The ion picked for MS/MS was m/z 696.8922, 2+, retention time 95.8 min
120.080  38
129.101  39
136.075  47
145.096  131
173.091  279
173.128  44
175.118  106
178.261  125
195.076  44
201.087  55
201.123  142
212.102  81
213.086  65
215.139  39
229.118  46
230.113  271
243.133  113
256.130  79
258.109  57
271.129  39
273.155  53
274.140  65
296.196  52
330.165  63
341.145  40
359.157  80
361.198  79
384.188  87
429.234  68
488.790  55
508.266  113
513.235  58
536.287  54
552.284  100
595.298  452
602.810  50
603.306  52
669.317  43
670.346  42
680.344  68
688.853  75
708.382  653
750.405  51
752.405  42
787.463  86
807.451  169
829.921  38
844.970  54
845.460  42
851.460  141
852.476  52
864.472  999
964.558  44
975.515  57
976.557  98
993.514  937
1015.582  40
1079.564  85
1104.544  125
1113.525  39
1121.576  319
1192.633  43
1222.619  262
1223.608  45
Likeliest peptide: VTLDITTLTIM[+15.9949]R (prob. 0.90)
Modified residues: oxidation on M11
Precursor error: +0.3 ppm
Explained intensity: 11%
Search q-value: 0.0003
Residues whose order the peaks leave open: V1-T2, T7-L8, T9-M11
Ion assignments:
120.080  38 [n/a]
129.101  39 [n/a]
136.075  47 [n/a]
145.096  131 [n/a]
173.091  279 [n/a]
173.128  44 [a2]
175.118  106 [y1]
178.261  125 [n/a]
195.076  44 [n/a]
201.087  55 [n/a]
201.123  142 [b2]
212.102  81 [n/a]
213.086  65 [n/a]
215.139  39 [n/a]
229.118  46 [n/a]
230.113  271 [n/a]
243.133  113 [n/a]
256.130  79 [n/a]
258.109  57 [n/a]
271.129  39 [n/a]
273.155  53 [n/a]
274.140  65 [n/a]
296.196  52 [b3-H2O]
330.165  63 [n/a]
341.145  40 [n/a]
359.157  80 [n/a]
361.198  79 [n/a]
384.188  87 [n/a]
429.234  68 [b4]
488.790  55 [n/a]
508.266  113 [n/a]
513.235  58 [n/a]
536.287  54 [y4]
552.284  100 [n/a]
595.298  452 [n/a]
602.810  50 [n/a]
603.306  52 [n/a]
669.317  43 [n/a]
670.346  42 [n/a]
680.344  68 [n/a]
688.853  75 [n/a]
708.382  653 [n/a]
750.405  51 [y6]
752.405  42 [n/a]
787.463  86 [y7-CH4SO]
807.451  169 [n/a]
829.921  38 [n/a]
844.970  54 [n/a]
845.460  42 [n/a]
851.460  141 [y7]
852.476  52 [n/a]
864.472  999 [n/a]
964.558  44 [y8]
975.515  57 [n/a]
976.557  98 [n/a]
993.514  937 [n/a]
1015.582  40 [n/a]
1079.564  85 [y9]
1104.544  125 [n/a]
1113.525  39 [n/a]
1121.576  319 [n/a]
1192.633  43 [n/a]
1222.619  262 [n/a]
1223.608  45 [n/a]

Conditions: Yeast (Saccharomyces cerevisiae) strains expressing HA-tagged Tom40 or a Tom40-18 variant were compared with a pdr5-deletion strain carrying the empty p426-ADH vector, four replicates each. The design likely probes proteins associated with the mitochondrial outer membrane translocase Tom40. Recorded for this sample: organism: Saccharomyces cerevisiae. The digesting enzyme was trypsin. Fragmentation mode: HCD.